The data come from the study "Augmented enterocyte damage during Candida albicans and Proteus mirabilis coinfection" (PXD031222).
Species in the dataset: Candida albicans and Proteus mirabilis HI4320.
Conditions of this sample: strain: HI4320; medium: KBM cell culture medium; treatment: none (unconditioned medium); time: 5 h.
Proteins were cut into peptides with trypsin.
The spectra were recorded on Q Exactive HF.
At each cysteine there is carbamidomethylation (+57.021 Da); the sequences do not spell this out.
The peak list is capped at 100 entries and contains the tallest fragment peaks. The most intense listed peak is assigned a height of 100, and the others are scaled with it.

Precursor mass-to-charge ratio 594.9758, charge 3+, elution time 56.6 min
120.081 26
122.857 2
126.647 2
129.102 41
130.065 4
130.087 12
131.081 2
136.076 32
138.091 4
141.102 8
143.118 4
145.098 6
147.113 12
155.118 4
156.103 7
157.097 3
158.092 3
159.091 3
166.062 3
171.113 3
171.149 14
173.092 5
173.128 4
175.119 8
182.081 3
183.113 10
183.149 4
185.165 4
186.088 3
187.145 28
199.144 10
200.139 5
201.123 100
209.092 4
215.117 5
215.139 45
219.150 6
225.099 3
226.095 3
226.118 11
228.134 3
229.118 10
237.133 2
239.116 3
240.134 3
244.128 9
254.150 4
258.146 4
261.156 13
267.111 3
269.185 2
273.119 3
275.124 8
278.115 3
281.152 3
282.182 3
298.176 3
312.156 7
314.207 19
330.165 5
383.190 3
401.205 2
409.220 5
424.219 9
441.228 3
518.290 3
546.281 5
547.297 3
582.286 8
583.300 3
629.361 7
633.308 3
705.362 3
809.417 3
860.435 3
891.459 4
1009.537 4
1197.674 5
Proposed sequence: DLTAVHHSLNLSAYNK
Chance of being right: 99%
Modifications: none
Precursor error: -0.3 ppm
Matched intensity: 43%
Protein match: Protoporphyrinogen IX dehydrogenase [quinone] (hemG, B4EWE6)
Residues: 36-51
Protein's organism: Proteus mirabilis
Observed mass: 1781.906 Da
Ions assigned:
a2+: 201.12
y1-H2O+: 129.10
imm Y: 136.08
y2+: 261.16
y1+: 147.11
y1-NH3+: 130.09
b2+: 229.12
y3+: 424.22
y2-NH3+: 244.13
y5+: 582.29
b3-H2O+: 312.16
int(TAVH): 409.22
b3+: 330.17
y9+: 1009.54
b4-H2O+: 383.19
y7+: 809.42
b4+: 401.21
y2++: 131.08